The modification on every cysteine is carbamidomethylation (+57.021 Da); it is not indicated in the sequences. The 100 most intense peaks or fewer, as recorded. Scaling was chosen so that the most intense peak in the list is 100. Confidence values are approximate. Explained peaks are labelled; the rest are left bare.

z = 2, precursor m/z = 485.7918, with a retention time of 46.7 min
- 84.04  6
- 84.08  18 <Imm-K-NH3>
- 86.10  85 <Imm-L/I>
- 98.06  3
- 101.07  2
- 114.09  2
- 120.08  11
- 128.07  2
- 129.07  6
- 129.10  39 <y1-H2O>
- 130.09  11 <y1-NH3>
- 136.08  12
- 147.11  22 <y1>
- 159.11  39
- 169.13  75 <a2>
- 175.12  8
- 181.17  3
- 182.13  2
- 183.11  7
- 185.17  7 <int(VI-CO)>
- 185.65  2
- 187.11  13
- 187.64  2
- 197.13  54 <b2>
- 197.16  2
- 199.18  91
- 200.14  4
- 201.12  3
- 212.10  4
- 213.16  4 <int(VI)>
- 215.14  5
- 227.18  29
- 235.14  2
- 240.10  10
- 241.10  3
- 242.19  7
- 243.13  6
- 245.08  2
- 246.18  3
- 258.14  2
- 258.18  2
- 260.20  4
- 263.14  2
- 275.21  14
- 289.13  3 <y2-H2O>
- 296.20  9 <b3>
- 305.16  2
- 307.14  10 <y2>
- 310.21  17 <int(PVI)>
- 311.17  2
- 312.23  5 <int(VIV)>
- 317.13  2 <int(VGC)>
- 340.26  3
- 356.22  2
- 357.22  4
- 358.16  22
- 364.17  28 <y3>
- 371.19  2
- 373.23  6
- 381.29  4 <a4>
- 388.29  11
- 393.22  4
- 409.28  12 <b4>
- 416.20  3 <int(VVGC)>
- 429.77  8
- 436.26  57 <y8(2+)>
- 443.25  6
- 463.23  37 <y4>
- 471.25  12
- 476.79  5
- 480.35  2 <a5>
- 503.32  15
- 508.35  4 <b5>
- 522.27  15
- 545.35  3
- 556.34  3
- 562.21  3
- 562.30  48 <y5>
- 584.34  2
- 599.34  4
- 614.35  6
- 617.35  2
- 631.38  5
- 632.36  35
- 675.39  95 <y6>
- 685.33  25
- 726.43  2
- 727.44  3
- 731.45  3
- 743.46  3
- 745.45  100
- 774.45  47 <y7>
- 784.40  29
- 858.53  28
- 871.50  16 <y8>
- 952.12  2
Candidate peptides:
* VPVIVVGCK (near certain)
Formula: C44H79N11O11S | Share of listed intensity explained: 51% | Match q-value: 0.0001 | Source protein: Mitochondrial Rho GTPase (KIW84_064048, A0A9D5A853) | Order not fixed by the main ion series: none
Another precursor seems to contribute: LLLEDLKK, charge 2, m/z 486.31; its peaks: b2 227.18, y2 275.21, b3 340.26, y3 388.29, y4 503.32, y5 632.36, y6 745.45, y7 858.53

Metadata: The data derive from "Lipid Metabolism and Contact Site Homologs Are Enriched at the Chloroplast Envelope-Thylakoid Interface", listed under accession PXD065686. The sample was sourced from Lathyrus oleraceus. Conditions of this sample: material: chloroplast membrane fraction; extract: sucrose gradient membrane fraction, in-gel tryptic digest. Digest: trypsin. Instrument | Orbitrap Eclipse.